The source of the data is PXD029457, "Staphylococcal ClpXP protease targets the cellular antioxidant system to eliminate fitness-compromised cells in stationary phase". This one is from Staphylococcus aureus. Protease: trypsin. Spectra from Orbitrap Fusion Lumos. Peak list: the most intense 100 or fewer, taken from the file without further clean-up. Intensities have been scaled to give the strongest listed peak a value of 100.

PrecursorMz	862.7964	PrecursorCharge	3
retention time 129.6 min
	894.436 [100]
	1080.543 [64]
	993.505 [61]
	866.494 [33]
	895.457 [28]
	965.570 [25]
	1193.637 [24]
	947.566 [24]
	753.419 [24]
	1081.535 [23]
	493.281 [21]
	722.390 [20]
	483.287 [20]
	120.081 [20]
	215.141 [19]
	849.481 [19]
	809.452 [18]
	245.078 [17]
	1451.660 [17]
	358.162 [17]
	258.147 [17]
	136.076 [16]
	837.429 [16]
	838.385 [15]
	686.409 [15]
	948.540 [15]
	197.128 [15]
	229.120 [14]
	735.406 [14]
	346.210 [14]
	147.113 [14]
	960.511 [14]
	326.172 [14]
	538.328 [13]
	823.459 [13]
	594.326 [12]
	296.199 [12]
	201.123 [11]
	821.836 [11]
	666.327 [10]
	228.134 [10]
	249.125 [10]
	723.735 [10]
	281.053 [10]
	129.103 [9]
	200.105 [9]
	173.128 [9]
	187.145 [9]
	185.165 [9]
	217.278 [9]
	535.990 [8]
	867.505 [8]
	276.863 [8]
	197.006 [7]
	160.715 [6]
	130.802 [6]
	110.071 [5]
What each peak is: 147.113 [y(1) +K]; 346.210 [y(3) +AQ]; 493.281 [y(4) +F]; 594.326 [y(5) +T]; 722.390 [y(6) +Q]; 837.429 [y(7) +D]; 894.436 [y(8) +G]; 993.505 [y(9) +V]; 1080.543 [y(10) +S]; 1193.637 [y(11) +L]; 215.141 [b(2) +IT]; 753.419 [b(7)]; 866.494 [b(8) +L]; 965.570 [b(9) +V]; 129.103 [y(1)-18]; 258.147 [y(2)-17]; 197.128 [b(2)-18]; 296.199 [b(3)-18]; 735.406 [b(7)-18]; 849.481 [b(8)-17]; 947.566 [b(9)-18]; 948.540 [b(9)-17]; 187.145 [a(2)]; 173.128 [int(TV-28)]; 200.105 [int(AQ)]; 201.123 [int(TV)]; 229.120 [int(DI)]; 245.078 [int(DE)]; 249.125 [int(TF)]; 326.172 [int(PDI)]; 358.162 [int(IDE)]; 538.328 [int(PDILV)]; 120.081 [immonium F]; 867.505 [b(8) 13C]
Suggested sequence: ITVNPDILVIDEALSVGDQTFAQK (confidence 99%)
Modifications: none
Chemical formula: C115H188N28O39
Calculated monoisotopic mass: 2585.3588 Da
Mass error: +3.3 ppm
Backbone bonds with an ion: 14 of 23
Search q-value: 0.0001
Order taken from the database: I1-T2, V3-I7, I10-A13, A22-Q23